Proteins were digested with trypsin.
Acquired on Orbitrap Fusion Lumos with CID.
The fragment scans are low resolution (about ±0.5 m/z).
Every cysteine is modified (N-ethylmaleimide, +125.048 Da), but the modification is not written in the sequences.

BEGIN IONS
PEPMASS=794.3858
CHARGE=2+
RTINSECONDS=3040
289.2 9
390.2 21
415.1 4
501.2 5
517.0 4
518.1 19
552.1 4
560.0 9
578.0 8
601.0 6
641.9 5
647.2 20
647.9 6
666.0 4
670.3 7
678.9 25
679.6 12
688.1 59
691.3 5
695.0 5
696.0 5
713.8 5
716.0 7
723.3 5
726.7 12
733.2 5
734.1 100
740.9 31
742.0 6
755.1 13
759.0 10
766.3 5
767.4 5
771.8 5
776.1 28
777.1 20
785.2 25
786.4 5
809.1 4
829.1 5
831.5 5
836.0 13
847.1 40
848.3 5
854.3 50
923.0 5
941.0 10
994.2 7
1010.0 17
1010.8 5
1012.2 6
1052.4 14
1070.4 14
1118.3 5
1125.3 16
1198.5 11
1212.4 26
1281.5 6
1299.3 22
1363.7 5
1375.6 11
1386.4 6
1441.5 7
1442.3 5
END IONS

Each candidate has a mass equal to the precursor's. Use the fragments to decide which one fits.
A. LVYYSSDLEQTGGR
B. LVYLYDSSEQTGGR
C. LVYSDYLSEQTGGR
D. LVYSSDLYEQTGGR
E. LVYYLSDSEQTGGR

Result: C, LVYSDYLSEQTGGR. Ion types: b and y; matched: 12 for A, 14 for B, 18 for C, 13 for D and 13 for E.

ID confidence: very high, 99%
Marked peaks: 734.1 (y7) | 688.1 (y12++) | 854.3 (b7) | 847.1 (y8) | 740.9 (b6) | 1212.4 (y11) | 785.2 (precursor-H2O++) | 1299.3 (b11) | 390.2 (y4) | 647.2 (y6) | 518.1 (y5) | 1010.0 (y9) | 1125.3 (y10) | 1070.4 (b9) | 1052.4 (b9-H2O) | 1198.5 (b10) | 1375.6 (y12) | 560.0 (b5-H2O) | 289.2 (y3) | 578.0 (b5) | 716.0 (y7-H2O) | 1281.5 (b11-H2O) | 742.0 (b6 13C) | 723.3 (b6-H2O) | 501.2 (y5-NH3)